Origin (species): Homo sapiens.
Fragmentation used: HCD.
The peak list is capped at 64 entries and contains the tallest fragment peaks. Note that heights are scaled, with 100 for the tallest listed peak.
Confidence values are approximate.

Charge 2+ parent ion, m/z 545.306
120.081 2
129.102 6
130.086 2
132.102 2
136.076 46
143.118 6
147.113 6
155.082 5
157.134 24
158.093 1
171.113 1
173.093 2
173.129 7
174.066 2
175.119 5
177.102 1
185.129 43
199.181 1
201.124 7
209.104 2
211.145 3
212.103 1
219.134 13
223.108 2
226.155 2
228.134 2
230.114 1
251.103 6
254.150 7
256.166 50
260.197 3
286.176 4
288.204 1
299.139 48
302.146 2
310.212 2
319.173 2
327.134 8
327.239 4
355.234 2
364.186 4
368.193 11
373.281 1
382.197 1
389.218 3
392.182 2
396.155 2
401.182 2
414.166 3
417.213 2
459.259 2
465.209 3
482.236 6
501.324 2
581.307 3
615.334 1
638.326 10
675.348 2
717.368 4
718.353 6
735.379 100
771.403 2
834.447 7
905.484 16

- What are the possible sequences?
  ALAVPGVYGSR
ID confidence: almost certain, 99%
Also possible: -

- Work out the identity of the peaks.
    136.076 immonium Y
  143.118 AV-CO internal
  155.082 PG internal
  157.134 a2+
  158.093 y1-NH3+
  171.113 AV internal
  175.119 y1+
  185.129 b2+
  254.150 VPG internal
  256.166 b3+
  302.146 y3-NH3+
  319.173 y3+
  327.239 a4+
  355.234 b4+
  368.193 y7++
  417.213 PGVY internal
  465.209 y4-NH3+
  482.236 y4+
  581.307 y5+
  638.326 y6+
  717.368 y7-H2O+
  718.353 y7-NH3+
  735.379 y7+
  834.447 y8+
  905.484 y9+

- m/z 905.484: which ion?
  The peak at m/z 905.484 is y9+: the last 9 residues (AVPGVYGSR), charge 1+.